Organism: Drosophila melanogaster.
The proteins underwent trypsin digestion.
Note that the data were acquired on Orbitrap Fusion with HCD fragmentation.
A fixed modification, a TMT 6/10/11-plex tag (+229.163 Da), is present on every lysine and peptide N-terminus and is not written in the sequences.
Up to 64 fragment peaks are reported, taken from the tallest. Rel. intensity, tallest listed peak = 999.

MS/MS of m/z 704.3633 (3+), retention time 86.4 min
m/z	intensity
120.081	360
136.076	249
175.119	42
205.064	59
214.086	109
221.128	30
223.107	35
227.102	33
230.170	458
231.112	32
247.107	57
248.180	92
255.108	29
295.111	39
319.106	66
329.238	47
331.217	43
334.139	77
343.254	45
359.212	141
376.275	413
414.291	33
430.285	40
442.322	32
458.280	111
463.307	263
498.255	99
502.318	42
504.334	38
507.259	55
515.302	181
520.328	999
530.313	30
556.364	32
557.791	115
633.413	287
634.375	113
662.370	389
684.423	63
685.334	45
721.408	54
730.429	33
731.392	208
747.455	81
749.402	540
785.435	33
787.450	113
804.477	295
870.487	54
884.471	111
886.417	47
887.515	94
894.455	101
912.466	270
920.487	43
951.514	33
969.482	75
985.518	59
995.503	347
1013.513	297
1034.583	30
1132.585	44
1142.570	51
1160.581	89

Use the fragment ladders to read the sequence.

The precursor ion at m/z 704.3633 carries charge 3+, so its neutral mass is 2110.068 Da.

The y ions, taken from the C-terminus, build up from water plus a proton (19.018):
y1 376.275: +357.257 = K(+229.16)
y2 463.307: +87.032 = S
y3 520.328: +57.021 = G
y4 633.413: +113.085 = L/I
y5 747.455: +114.042 = N
y6 804.477: +57.022 = G
y7 951.514: +147.037 = M(+15.99)
Mass difference, last y ion to MH+: 1159.56 = an unassigned stretch

b ladder (N-terminus first), start = proton (1.007):
b1 359.212: +358.205 = E with the terminal +229.16
b2 458.280: +99.068 = V
b3 515.302: +57.022 = G
b4 662.370: +147.068 = F
b5 749.402: +87.032 = S
b6 912.466: +163.064 = Y
b7 1013.513: +101.047 = T
b8 1160.581: +147.068 = F

The match is EVGFSYTFM(ox)GNLGSK (calculated mass 2110.081 Da). The mass differences alone cannot distinguish L from I.

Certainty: 0.90
Fragment ions:
y3: 520.328
b5: 749.402
tag ion: 230.170
y1: 376.275
b4: 662.370
Imm-F: 120.081
b7-H2O: 995.503
b7: 1013.513
y6: 804.477
y4: 633.413
b6: 912.466
y2: 463.307
Imm-Y: 136.076
b5-H2O: 731.392
b3: 515.302
b1: 359.212
a4: 634.375
y6-NH3: 787.450
a6: 884.471
b2: 458.280
b6-H2O: 894.455
y7-CH4SO: 887.515
b8: 1160.581
y5: 747.455
internal-M(ox)GN: 319.106
a7: 985.518
internal-M(ox)G: 205.064
a5: 721.408
b8-H2O: 1142.570
a8: 1132.585
a1: 331.217
y3-H2O: 502.318
a2: 430.285
internal-FM(ox): 295.111
y7: 951.514
y5-NH3: 730.429
y8-CH4SO: 1034.583